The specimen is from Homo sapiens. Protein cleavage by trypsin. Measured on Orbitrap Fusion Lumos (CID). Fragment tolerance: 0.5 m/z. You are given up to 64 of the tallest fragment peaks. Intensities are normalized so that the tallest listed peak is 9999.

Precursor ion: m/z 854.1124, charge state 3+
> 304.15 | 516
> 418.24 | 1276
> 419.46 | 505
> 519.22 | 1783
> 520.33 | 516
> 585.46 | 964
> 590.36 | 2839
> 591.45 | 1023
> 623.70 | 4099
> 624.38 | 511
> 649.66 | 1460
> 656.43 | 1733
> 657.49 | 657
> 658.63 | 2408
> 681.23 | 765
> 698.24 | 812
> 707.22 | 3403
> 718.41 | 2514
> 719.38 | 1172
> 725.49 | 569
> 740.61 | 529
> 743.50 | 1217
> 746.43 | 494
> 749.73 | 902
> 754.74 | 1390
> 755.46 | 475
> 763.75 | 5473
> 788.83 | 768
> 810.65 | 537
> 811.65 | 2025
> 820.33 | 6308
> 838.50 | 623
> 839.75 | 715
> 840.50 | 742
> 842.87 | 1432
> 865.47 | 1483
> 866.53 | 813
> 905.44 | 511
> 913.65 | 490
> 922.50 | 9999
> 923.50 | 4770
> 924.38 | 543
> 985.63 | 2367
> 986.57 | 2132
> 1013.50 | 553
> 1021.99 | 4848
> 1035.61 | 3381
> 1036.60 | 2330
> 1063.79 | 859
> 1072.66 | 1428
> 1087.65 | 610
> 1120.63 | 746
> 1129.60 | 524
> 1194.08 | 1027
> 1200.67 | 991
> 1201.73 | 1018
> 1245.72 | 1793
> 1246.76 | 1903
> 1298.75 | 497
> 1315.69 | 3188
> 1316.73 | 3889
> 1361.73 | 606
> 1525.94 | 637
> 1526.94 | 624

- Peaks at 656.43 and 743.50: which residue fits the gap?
  The residue matching the gap of 87.07 is serine (S), residue mass 87.03.

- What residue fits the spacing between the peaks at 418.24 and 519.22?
  The gap equals 100.98 and corresponds to threonine (T), which has a residue mass of 101.05.

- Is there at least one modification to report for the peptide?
  Yes, it bears a TMT 6/10/11-plex tag on the N-terminus.

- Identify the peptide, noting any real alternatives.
  [TMT6plex]-QQVASLETNDPILGFQATNER (confidence 99%)

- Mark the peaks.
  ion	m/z
y2	304.15
y3	418.24
y4	519.22
y4 isotope	520.33
b3	585.46
y5	590.36
y5 isotope	591.45
y11++	623.70
b10-H2O++	649.66
b4	656.43
b4 isotope	657.49
b10++	658.63
b11++	707.22
y6	718.41
y6 isotope	719.38
b5-H2O	725.49
b5	743.50
b12-H2O++	754.74
b12++	763.75
b13++	820.33
b6-H2O	838.50
b14-H2O++	839.75
y7	865.47
y7 isotope	866.53
y8-NH3	905.44
y8	922.50
y8 isotope	923.50
b7	985.63
b17++	1021.99
y9	1035.61
y9 isotope	1036.60
b20++	1194.08
b9	1200.67
y11	1245.72
b10-NH3	1298.75
b10	1315.69
b12	1525.94
b12 isotope	1526.94

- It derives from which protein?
  NudC domain-containing protein 1 (NUDCD1, Q96RS6), residues 545 to 565.

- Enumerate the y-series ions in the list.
  y2, y3, y4, y5, y6, y7, y8, y9 and y11.

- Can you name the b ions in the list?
  b3, b4, b5, b7, b9, b10, b11, b12, b13, b17 and b20.

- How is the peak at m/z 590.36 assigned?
  At m/z 590.36: y5, corresponding to the last 5 residues (ATNER), charge 1+.